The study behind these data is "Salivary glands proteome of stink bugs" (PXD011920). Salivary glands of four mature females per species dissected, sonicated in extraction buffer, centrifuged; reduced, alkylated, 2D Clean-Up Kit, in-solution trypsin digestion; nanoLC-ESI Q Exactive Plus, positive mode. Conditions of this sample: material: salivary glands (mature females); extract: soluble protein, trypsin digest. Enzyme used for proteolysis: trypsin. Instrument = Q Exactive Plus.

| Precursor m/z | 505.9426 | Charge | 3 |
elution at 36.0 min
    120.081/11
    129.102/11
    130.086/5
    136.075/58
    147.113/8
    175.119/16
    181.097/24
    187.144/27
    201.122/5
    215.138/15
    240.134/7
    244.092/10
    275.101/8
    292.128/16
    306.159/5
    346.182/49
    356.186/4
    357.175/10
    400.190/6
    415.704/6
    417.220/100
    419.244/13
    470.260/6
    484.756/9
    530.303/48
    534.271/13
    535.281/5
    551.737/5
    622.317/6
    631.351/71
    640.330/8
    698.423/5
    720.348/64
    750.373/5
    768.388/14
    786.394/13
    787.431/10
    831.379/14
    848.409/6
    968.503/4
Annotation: 175.119 -> y1, 346.182 -> y3, 417.220 -> y4, 530.303 -> y5, 631.351 -> y6, 244.092 -> b2, 357.175 -> b3, 470.260 -> b4, 786.394 -> b8, 400.190 -> y4-NH3, 640.330 -> b6-H2O, 768.388 -> b8-H2O, 968.503 -> b10-H2O, 187.144 -> internal LT-CO, 201.122 -> internal VT, 215.138 -> internal LT
Call: QDILTSAGVTLAGNR, secure
Modifications: none | Chemical formula: C63H110N20O23 | Monoisotopic mass: 1514.8053 Da | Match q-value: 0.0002 | Neutral mass: 1514.806 Da